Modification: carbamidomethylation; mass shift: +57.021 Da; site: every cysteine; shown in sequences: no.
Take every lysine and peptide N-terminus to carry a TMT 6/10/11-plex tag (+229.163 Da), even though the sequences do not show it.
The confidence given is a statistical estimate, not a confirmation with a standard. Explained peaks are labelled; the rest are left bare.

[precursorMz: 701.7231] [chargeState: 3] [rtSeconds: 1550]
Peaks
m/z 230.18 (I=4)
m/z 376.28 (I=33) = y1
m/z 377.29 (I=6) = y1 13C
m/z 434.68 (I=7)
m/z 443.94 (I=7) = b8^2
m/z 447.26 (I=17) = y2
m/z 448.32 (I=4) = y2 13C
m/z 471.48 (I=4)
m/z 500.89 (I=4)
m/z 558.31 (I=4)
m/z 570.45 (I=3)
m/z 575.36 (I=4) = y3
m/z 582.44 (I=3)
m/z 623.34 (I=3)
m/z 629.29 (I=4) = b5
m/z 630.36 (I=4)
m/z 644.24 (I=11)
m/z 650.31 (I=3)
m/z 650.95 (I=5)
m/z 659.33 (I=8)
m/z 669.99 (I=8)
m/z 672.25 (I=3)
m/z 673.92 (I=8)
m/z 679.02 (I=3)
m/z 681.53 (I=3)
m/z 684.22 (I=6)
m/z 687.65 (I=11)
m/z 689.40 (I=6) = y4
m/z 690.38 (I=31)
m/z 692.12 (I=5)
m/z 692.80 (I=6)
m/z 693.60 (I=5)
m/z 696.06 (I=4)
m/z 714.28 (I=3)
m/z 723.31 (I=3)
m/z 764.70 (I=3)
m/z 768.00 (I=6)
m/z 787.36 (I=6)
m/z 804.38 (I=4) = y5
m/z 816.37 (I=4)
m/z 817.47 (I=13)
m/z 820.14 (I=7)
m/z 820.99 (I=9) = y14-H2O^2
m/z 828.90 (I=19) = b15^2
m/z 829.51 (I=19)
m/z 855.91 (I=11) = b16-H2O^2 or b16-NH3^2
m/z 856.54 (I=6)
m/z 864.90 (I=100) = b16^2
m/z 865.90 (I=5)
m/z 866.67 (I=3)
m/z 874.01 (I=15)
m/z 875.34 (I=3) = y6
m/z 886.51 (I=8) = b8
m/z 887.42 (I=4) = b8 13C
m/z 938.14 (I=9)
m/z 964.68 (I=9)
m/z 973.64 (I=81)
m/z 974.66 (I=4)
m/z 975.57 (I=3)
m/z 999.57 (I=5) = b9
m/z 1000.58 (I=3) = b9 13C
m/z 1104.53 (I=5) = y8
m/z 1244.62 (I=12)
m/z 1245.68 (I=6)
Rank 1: SGALAGTVLNDAN[+0.9840]NQAK (0.45); SGALAGTVLNDANN[+0.9840]QAK (0.45); SGALAGTVLN[+0.9840]DANNQAK (0.05)
Too few site-determining ions to place the modification firmly.
Protein: D-galactose/methyl-galactoside binding periplasmic protein MglB (mglB, P0AEE5)
Protein positions: 270-286
Taxon: Escherichia coli

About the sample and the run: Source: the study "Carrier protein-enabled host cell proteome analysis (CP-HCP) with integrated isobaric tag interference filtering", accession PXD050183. The biological material was derived from Escherichia coli. Conditions of this sample: strain: DH5-alpha; material: cell lysate digest; medium: LB broth. The proteins underwent trypsin digestion. Recorded with CID fragmentation (instrument: Orbitrap Fusion). Low-resolution MS/MS; allow 0.5 m/z on fragment masses.